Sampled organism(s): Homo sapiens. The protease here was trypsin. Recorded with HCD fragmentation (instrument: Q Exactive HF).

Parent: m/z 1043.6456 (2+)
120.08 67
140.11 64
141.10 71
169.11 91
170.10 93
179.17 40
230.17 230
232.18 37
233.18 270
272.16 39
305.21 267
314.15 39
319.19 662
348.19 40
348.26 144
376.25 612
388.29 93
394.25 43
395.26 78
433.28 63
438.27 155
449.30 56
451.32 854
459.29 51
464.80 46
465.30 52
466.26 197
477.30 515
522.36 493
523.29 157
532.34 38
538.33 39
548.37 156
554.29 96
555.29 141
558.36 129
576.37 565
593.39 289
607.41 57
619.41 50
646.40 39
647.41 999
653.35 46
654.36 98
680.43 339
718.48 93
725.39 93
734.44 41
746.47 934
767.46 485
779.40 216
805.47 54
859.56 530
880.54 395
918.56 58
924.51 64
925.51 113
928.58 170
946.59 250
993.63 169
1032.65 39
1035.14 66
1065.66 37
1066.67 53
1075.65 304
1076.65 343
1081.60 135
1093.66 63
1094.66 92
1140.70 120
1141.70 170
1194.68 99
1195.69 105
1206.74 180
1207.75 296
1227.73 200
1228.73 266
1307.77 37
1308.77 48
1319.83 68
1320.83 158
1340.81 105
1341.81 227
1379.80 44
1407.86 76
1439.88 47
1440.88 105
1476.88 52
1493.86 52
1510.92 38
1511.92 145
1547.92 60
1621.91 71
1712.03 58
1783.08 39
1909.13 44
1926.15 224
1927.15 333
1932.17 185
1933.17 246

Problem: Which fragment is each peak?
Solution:
immonium F	120.08
int. TVA	272.16
intact tag	305.21
int. LSF	348.19
a1	348.26
b1	376.25
a2	449.30
y1	451.32
b2-H2O	459.29
b2	477.30
y2	522.36
a3	548.37
b3-H2O	558.36
b3	576.37
y3	593.39
a4	619.41
b4	647.41
y4	680.43
a5	718.48
b5	746.47
y5	767.46
b6	859.56
y6	880.54
b7-H2O	928.58
b7	946.59
y7	993.63
a8	1065.66
b8-H2O	1075.65
b8-H2O isotope	1076.65
b8	1093.66
y8	1140.70
y8 isotope	1141.70
b9	1206.74
y9	1227.73
y9 isotope	1228.73
b10	1319.83
y10	1340.81
y11	1439.88
y12	1510.92

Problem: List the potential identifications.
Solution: [TMTpro]-ATVAVLSFILSSAAK[TMTpro]
Assignment confidence: 99%

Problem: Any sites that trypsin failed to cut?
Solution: Zero missed sites.

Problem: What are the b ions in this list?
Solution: b1, b2, b3, b4, b5, b6, b7, b8, b9 and b10.

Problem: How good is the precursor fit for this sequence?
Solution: Theoretical m/z 1043.6420; mass error +3.4 ppm.